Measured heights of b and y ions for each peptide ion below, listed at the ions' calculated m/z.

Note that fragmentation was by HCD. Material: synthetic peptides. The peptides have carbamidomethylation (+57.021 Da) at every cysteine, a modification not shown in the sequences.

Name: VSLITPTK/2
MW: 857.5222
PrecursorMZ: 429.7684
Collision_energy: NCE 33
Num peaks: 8
147.113 17 y1
187.108 20 b2
248.160 13 y2
345.213 100 y3
446.261 47 y4
559.345 23 y5
672.429 28 y6
759.461 54 y7

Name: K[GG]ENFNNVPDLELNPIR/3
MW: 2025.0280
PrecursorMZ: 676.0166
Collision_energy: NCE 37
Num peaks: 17
175.119 11 y1
372.188 7 b2
374.175 1 b5(2+)
385.256 16 y3
431.196 4 b6(2+)
486.231 11 b3
499.299 13 y4
533.798 4 y9(2+)
612.383 25 y5
633.299 12 b4
741.425 16 y6
747.342 15 b5
854.509 39 y7
861.385 18 b6
960.453 3 b7
969.536 23 y8
1066.589 100 y9

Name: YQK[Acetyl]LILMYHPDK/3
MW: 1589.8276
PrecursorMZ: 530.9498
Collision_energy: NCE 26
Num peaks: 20
147.113 32 y1
292.129 28 b2
330.161 12 y5(2+)
359.193 39 y3
395.681 11 y6(2+)
452.223 29 y7(2+)
462.235 45 b3
496.251 27 y4
508.765 10 y8(2+)
565.307 25 y9(2+)
575.319 60 b4
650.360 85 y10(2+)
659.315 59 y5
688.403 61 b5
714.389 34 y11(2+)
790.355 100 y6
801.487 33 b6
903.439 64 y7
1016.523 26 y8
1129.607 8 y9

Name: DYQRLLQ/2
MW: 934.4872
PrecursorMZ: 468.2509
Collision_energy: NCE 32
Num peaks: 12
147.076 69 y1
260.160 13 y2
279.098 7 b2
282.132 12 b4(2+)
338.674 2 b5(2+)
407.156 2 b3
529.346 34 y4
563.257 58 b4
657.404 100 y5
676.341 47 b5
789.425 37 b6
820.468 1 y6

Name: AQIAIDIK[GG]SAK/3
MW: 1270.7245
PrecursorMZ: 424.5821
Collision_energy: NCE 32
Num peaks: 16
147.113 21 y1
200.103 100 b2
218.150 13 y2
305.182 47 y3
313.187 24 b3
330.706 4 y5(2+)
384.224 17 b4
444.761 4 y7(2+)
480.280 3 y8(2+)
497.308 3 b5
547.320 67 y4
612.335 3 b6
660.404 33 y5
775.431 86 y6
888.515 36 y7
959.552 33 y8

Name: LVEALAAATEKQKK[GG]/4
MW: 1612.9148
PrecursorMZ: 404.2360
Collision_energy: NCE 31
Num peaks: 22
213.160 57 b2
261.156 35 y1
323.206 7 y4(2+)
342.202 42 b3
387.727 7 y5(2+)
389.251 20 y2
413.239 51 b4
438.251 54 y6(2+)
473.769 72 y7(2+)
509.288 93 y8(2+)
517.309 20 y3
526.324 12 b5
544.807 100 y9(2+)
597.361 10 b6
601.349 15 y10(2+)
636.867 17 y11(2+)
645.404 31 y4
701.388 7 y12(2+)
774.447 22 y5
875.495 25 y6
946.532 14 y7
1017.569 6 y8

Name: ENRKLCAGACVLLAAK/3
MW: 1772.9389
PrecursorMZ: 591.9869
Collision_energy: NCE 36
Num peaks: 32
147.113 100 y1
218.150 98 y2
244.093 2 b2
289.187 88 y3
321.190 16 b5(2+)
387.731 8 y7(2+)
400.194 20 b3
401.205 12 b6(2+)
402.271 57 y4
436.724 9 b7(2+)
465.235 8 b8(2+)
500.753 23 b9(2+)
515.355 59 y5
528.289 34 b4
580.769 71 b10(2+)
614.424 39 y6
630.303 88 b11(2+)
641.373 27 b5
686.845 49 b12(2+)
743.387 8 b13(2+)
774.454 44 y7
801.404 10 b6
845.491 16 y8
872.441 16 b7
902.513 37 y9
929.462 13 b8
973.550 23 y10
1000.499 23 b9
1133.581 3 y11
1160.530 4 b10
1259.598 4 b11
1372.682 3 b12

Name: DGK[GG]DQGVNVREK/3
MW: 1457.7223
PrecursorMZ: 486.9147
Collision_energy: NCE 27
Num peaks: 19
147.113 9 y1
173.056 7 b2
323.188 13 y5(2+)
372.722 9 y6(2+)
401.233 12 y7(2+)
415.194 25 b3
432.257 9 y3
465.262 23 y8(2+)
522.775 100 y9(2+)
530.221 9 b4
531.325 12 y4
643.844 26 y10(2+)
645.368 86 y5
656.816 5 b11(2+)
658.279 6 b5
672.355 19 y11(2+)
715.301 19 b6
744.436 5 y6
801.458 20 y7

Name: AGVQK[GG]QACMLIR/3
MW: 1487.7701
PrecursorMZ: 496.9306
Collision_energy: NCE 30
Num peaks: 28
129.066 13 b2
175.119 29 y1
201.147 1 y3(2+)
228.134 27 b3
266.667 2 y4(2+)
288.203 27 y2
299.669 7 b5(2+)
346.683 13 y5(2+)
356.193 14 b4
363.698 4 b6(2+)
382.201 4 y6(2+)
399.217 5 b7(2+)
401.287 54 y3
446.231 2 y7(2+)
479.232 2 b8(2+)
532.328 88 y4
567.300 30 y8(2+)
598.331 14 b5
631.329 14 y9(2+)
680.863 5 y10(2+)
692.358 100 y5
709.374 11 y11(2+)
726.389 10 b6
763.395 76 y6
797.426 6 b7
891.454 30 y7
957.457 3 b8
1133.592 6 y8

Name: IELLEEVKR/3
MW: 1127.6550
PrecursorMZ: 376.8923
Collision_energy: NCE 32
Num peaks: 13
175.119 30 y1
201.645 3 y3(2+)
243.134 41 b2
303.214 14 y2
330.687 7 y5(2+)
356.218 4 b3
387.229 22 y6(2+)
402.282 21 y3
443.771 6 y7(2+)
531.325 48 y4
660.367 100 y5
773.452 58 y6
886.536 2 y7

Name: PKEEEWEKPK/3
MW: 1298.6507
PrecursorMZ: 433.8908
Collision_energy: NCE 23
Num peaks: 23
147.113 10 y1
226.155 36 b2
242.624 6 b4(2+)
244.166 37 y2
307.145 21 b5(2+)
344.195 42 y5(2+)
355.198 11 b3
372.261 29 y3
400.185 43 b6(2+)
408.716 8 y6(2+)
464.706 13 b7(2+)
473.237 7 y7(2+)
484.240 13 b4
501.303 87 y4
528.753 59 b8(2+)
537.759 63 y8(2+)
577.280 15 b9(2+)
601.806 100 y9(2+)
613.283 35 b5
687.382 38 y5
799.362 10 b6
816.425 7 y6
928.405 14 b7

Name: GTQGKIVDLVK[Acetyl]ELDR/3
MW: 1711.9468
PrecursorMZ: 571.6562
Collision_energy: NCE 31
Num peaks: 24
159.076 4 b2
175.119 16 y1
290.146 9 y2
351.693 19 y5(2+)
400.219 3 b8(2+)
401.227 9 y6(2+)
403.230 18 y3
456.761 2 b9(2+)
457.769 2 y7(2+)
472.251 3 b5
532.273 48 y4
585.336 9 b6
684.404 8 b7
702.378 100 y5
713.917 3 y12(2+)
777.946 2 y13(2+)
799.431 32 b8
801.446 23 y6
912.515 30 b9
914.531 5 y7
1011.583 11 b10
1029.557 9 y8
1128.626 5 y9
1241.710 2 y10

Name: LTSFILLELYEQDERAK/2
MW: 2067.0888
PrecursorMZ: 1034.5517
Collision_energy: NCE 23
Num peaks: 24
147.113 12 y1
218.150 16 y2
374.251 22 y3
449.239 27 b4
503.294 41 y4
562.324 36 b5
618.321 24 y5
675.408 33 b6
746.379 36 y6
753.894 19 y12(2+)
788.492 13 b7
810.436 21 y13(2+)
875.422 40 y7
883.970 18 y14(2+)
917.534 34 b8
927.486 45 y15(2+)
1038.485 89 y8
1151.569 68 y9
1193.682 12 b10
1280.612 100 y10
1393.696 62 y11
1506.780 61 y12
1565.810 13 b13
1619.864 12 y13

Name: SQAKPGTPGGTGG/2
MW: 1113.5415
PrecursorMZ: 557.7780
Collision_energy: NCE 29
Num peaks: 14
133.061 22 y2
216.098 100 b2
234.108 21 y3
287.135 42 b3
415.230 9 b4
445.204 97 y6
670.352 71 b7
700.326 69 y9
767.405 19 b8
824.426 10 b9
828.421 22 y10
881.448 38 b10
899.458 82 y11
982.495 9 b11